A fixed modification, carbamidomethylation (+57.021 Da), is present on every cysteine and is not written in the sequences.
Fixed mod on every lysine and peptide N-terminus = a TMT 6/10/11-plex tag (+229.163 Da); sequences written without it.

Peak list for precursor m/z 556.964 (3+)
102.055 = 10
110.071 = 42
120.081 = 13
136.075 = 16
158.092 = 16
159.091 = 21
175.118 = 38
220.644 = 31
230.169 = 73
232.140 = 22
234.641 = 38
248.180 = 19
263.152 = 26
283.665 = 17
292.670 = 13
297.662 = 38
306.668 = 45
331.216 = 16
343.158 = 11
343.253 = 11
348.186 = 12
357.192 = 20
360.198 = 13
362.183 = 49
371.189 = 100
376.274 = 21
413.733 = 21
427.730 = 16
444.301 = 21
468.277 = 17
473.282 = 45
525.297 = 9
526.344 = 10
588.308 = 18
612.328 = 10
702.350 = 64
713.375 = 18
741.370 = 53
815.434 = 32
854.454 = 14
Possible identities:
  THGSEIINDLQGR - near certain
PTMs: only the fixed ones | Calculated monoisotopic mass: 1667.8794 Da | Share of listed intensity explained: 77% | Bonds covered: 12 of 12 | From protein: Rho-associated protein kinase 2 (Rock2, P70336) | Protein positions: 635-647 | Organism: Mus musculus | Neutral mass: 1667.870 Da
Identified fragments: b5++ at 371.189, cleaved tag at 230.169, y6+ at 702.350, b5+ at 741.370, b5-H2O++ at 362.183, y4+ at 473.282, b4++ at 306.668, imm(H) at 110.071, b4-H2O++ at 297.662, y1+ at 175.118, b2++ at 234.641, y7+ at 815.434, b3++ at 263.152, y2+ at 232.140, y5+ at 588.308, a5+ at 713.375, b2+ at 468.277, b6++ at 427.730, b1+ at 331.216, y1-NH3+ at 158.092, b6+ at 854.454, y3+ at 360.198, IND internal at 343.158, imm(E) at 102.055, b4+ at 612.328, b3+ at 525.297

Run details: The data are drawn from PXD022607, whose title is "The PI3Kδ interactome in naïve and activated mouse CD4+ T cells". Biological source: Mus musculus. Recorded for this sample: material: CD4+ T cell blasts; extract: streptavidin affinity purification; mixed: p110δ-AviTag vs control pull-down, unstimulated vs TCR-stimulated. Protein digestion was performed with trypsin. Spectra were recorded on Q Exactive Plus using HCD fragmentation.